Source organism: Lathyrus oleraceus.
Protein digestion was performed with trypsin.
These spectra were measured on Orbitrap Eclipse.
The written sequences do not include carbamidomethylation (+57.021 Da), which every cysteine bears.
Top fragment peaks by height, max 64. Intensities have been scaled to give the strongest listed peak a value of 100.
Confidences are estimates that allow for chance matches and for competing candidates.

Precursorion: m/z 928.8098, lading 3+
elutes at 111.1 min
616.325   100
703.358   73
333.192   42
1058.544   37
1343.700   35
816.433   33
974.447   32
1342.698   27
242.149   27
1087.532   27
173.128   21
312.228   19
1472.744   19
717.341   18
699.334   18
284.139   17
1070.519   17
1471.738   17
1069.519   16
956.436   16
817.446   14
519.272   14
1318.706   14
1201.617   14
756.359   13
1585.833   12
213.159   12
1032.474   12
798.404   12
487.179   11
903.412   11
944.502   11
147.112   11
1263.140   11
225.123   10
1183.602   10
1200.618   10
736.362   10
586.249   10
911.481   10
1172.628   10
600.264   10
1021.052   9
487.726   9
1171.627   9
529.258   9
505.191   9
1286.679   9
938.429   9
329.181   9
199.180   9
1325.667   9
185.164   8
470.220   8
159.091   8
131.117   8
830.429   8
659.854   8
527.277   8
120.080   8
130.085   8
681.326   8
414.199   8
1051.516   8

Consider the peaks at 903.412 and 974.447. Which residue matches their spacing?
The match is alanine (A): gap 71.035, residue mass 71.037.

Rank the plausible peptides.
LQSTEGTGEAILLEGNLNQISPWWK
Assignment confidence: 0.99

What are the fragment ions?
* 130.085 = y1-NH3
* 147.112 = y1
* 159.091 = Imm-W
* 225.123 = b2-NH3
* 242.149 = b2
* 284.139 = internal PW
* 329.181 = b3
* 333.192 = y2
* 414.199 = internal LEGN
* 470.220 = internal PWW
* 519.272 = y3
* 616.325 = y4
* 699.334 = b7-H2O
* 703.358 = y5
* 717.341 = b7
* 736.362 = y12^2
* 756.359 = b8-H2O
* 816.433 = y6
* 903.412 = b9
* 944.502 = y7
* 956.436 = b10-H2O
* 974.447 = b10
* 1058.544 = y8
* 1069.519 = b11-H2O
* 1070.519 = b11-NH3
* 1087.532 = b11
* 1171.627 = y9
* 1172.628 = y9 13C
* 1183.602 = b12-NH3
* 1200.618 = b12
* 1201.617 = b12 13C
* 1263.140 = y23-H2O^2
* 1325.667 = y11-NH3
* 1342.698 = y11
* 1343.700 = y11 13C
* 1471.738 = y12
* 1472.744 = y12 13C

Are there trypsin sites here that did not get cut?
None present.

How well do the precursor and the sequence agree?
By calculation the m/z is 928.8116, which means an error of -2.0 ppm.

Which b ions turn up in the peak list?
b2, b3, b7, b9, b10, b11 and b12.